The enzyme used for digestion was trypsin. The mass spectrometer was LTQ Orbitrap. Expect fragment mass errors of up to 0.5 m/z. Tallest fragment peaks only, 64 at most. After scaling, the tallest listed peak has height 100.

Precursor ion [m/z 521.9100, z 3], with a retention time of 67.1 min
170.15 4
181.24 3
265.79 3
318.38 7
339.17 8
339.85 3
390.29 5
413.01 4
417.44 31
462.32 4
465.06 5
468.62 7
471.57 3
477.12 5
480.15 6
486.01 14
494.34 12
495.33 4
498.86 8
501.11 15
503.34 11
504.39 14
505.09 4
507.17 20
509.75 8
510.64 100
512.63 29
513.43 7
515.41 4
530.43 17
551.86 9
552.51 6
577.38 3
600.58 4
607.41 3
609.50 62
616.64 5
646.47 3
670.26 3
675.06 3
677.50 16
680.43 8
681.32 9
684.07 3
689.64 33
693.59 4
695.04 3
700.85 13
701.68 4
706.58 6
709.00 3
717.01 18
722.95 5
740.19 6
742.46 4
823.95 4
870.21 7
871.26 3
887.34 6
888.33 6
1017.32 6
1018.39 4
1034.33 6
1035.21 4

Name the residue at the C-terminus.
Arginine, written R.

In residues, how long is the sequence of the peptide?
Number of residues: 11.

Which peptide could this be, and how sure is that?
WC[Carbamidomethyl]DDYFFIVHR[Label:13C(6)]
Probability: 99%

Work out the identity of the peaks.
y1 181.24
y2 318.38
y6^2 413.01
y3 417.44
b3 462.32
y7^2 494.34
y4 530.43
y8^2 551.86
b4 577.38
y9^2 609.50
y5 677.50
y10-H2O^2 680.43
y10^2 689.64
b5 740.19
b6 887.34
b7 1034.33
b7 isotope 1035.21